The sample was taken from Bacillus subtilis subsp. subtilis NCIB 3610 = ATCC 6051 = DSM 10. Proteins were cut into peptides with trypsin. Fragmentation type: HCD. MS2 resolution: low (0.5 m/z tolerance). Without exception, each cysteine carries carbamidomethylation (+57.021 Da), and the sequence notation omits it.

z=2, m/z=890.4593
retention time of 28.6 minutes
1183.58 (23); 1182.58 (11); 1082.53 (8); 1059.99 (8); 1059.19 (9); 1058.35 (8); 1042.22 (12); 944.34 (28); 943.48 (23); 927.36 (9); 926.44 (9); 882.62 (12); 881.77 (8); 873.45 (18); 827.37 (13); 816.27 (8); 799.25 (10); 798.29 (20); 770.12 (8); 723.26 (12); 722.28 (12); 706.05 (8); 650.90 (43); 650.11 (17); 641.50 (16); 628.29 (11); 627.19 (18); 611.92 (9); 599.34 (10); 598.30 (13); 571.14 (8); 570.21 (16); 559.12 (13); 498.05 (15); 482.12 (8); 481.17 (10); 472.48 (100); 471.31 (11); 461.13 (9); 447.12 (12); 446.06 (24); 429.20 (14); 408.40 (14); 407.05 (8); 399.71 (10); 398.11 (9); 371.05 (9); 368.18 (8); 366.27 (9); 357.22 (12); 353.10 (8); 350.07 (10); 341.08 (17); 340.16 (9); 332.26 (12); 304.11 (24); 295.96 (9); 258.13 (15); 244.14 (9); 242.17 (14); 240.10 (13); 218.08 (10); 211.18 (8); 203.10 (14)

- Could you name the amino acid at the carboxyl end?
  It is lysine (K).

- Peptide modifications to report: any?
  Nope.

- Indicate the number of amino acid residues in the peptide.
  The peptide has 15 residues.

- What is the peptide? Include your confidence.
  KEQLVTCAQYINNAK, probability 99%

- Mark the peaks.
  218.08 [y2], 240.10 [b2-H2O], 258.13 [b2], 332.26 [y3], 368.18 [b3-H2O], 429.20 [y4-NH3], 446.06 [y4], 461.13 [y8 2+], 471.31 [a4], 481.17 [b4-H2O], 559.12 [y5], 570.21 [a5], 598.30 [b5], 641.50 [y11 2+], 722.28 [y6], 1058.35 [b9], 1182.58 [y10]